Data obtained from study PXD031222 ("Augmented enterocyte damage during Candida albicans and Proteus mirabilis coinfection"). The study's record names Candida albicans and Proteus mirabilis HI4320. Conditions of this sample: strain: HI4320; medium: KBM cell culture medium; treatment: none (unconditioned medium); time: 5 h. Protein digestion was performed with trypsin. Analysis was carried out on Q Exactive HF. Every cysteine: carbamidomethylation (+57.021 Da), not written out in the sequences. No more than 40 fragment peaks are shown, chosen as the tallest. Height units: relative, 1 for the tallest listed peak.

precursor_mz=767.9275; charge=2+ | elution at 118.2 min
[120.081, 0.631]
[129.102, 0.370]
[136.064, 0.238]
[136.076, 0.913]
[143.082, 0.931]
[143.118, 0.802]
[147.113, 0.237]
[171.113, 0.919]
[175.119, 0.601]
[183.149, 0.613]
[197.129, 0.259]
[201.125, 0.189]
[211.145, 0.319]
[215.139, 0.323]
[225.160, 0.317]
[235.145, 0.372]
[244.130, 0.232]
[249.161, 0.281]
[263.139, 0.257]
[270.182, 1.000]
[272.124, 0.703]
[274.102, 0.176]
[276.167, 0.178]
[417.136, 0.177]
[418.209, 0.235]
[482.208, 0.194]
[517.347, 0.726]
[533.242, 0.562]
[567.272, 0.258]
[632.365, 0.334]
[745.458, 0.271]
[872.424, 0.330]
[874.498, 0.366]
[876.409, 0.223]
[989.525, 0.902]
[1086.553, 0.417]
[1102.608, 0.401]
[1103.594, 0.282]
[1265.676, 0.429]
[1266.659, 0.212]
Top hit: GIVYIDEIDKITR
Confidence: secure
Close rivals: none
Formula: C69H115N17O22
Error: +0.1 ppm
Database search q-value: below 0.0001
Source protein: ATP-dependent Clp protease ATP-binding subunit ClpX (clpX, B4EU54)
Precursor neutral mass: 1533.840 Da
Order taken from the database: G1-I2, K10-I11
Peak labels: y1 (175.119), y2 (276.167), y4 (517.347), y5 (632.365), y6 (745.458), y7 (874.498), y8 (989.525), y9 (1102.608), y10 (1265.676), b2 (171.113), b3 (270.182), a2 (143.118), int(IT-H2O) (197.129), int(IT) (215.139), int(VY-CO) (235.145), int(DK) (244.130), int(VY) (263.139), Imm-Y (136.076)